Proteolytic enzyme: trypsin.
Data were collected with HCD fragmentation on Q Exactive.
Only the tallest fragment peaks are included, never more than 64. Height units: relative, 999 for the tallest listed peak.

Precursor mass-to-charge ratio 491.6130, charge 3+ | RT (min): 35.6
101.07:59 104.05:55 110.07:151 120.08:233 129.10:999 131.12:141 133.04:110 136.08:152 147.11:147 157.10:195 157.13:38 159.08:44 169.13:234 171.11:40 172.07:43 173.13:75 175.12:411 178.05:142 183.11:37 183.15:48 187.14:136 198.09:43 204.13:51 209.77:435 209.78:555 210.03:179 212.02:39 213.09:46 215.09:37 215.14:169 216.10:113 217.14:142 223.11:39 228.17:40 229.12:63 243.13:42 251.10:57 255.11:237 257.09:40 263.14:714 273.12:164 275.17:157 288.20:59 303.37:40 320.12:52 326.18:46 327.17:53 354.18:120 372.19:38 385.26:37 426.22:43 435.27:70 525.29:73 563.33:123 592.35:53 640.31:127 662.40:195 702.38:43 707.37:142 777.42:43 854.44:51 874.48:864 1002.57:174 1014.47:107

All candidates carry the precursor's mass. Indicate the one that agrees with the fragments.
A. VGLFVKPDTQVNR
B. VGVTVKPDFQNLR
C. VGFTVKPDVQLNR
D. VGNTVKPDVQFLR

Answer D: VGNTVKPDVQFLR. b and y ions matched in the spectrum: 2 for A, 3 for B, 2 for C and 10 for D.

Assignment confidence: 99%
Peaks accounted for: 101.07 immonium Q; 120.08 immonium F; 129.10 a2; 157.10 b2; 175.12 y1; 255.11 internal-GNT-H2O; 273.12 internal-GNT; 288.20 y2; 354.18 b4-H2O; 372.19 b4; 435.27 y3; 563.33 y4; 662.40 y5; 777.42 y6; 874.48 y7; 1002.57 y8